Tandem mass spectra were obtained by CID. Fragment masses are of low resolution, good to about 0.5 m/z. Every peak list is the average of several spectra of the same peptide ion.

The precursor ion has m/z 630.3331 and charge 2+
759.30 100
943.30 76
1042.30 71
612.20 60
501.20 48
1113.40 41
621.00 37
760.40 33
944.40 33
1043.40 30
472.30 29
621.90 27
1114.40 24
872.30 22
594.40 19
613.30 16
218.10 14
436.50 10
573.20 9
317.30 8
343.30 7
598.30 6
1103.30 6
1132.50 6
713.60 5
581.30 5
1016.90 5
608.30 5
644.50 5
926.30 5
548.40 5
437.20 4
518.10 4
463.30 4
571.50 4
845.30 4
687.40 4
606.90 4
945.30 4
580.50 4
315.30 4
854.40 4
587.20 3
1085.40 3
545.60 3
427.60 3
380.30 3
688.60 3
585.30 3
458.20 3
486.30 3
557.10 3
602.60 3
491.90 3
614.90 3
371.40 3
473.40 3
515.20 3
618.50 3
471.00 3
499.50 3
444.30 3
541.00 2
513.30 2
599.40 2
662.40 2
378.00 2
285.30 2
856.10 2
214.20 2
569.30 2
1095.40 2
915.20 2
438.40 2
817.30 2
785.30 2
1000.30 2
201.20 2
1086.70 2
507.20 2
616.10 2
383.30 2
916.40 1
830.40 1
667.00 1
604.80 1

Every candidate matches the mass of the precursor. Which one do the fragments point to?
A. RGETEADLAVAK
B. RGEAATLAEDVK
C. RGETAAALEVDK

Answer: A
Number of matched b and y ions: 20 for A, 5 for B and 8 for C.

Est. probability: 0.99
Fragment annotation:
- 214.20: b2+
- 218.10: y2+
- 317.30: y3+
- 436.50: b8++
- 444.30: b4+
- 472.30: b9++
- 501.20: y5+
- 573.20: b5+
- 598.30: y6-H2O+
- 599.40: y6-H2O+ isotope
- 621.00: precursor-H2O++
- 687.40: y7+
- 759.30: b7+
- 760.40: b7+ isotope
- 854.40: b8-H2O+
- 872.30: b8+
- 926.30: b9-NH3+
- 943.30: b9+
- 944.40: b9+ isotope
- 1042.30: b10+
- 1043.40: b10+ isotope
- 1113.40: b11+
- 1114.40: b11+ isotope